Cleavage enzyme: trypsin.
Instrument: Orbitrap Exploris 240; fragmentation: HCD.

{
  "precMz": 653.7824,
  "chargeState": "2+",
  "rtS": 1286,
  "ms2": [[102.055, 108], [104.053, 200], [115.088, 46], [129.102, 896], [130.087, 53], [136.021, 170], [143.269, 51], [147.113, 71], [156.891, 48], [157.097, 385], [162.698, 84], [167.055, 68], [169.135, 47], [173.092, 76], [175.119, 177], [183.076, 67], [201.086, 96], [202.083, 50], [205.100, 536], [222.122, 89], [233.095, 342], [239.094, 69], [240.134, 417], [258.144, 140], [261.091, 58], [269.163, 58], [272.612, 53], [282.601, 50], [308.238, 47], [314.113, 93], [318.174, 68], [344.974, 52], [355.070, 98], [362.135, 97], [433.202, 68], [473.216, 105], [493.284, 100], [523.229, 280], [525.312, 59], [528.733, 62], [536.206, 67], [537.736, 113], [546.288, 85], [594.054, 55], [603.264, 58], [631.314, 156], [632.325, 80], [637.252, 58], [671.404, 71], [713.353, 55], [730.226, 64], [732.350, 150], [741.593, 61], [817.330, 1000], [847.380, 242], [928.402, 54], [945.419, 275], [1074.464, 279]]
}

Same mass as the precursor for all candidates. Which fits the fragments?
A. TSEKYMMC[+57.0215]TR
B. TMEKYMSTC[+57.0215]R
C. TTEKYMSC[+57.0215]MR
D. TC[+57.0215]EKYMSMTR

B. Matching the b and y ions to the spectrum gives 2 for A, 10 for B, 2 for C and 2 for D.

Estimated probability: 0.99
Annotation: 817.33 -> y6 | 205.10 -> a2 | 240.13 -> internal-EK-H2O | 233.10 -> b2 | 523.23 -> y4 | 1074.46 -> y8 | 945.42 -> y7 | 104.05 -> imm M | 175.12 -> y1 | 258.14 -> internal-EK | 537.74 -> y8(2+) | 102.06 -> imm E | 473.22 -> y7(2+) | 362.14 -> b3 | 528.73 -> y8-H2O(2+) | 603.26 -> y9(2+) | 637.25 -> y5-NH3 | 261.09 -> internal-ME | 928.40 -> y7-NH3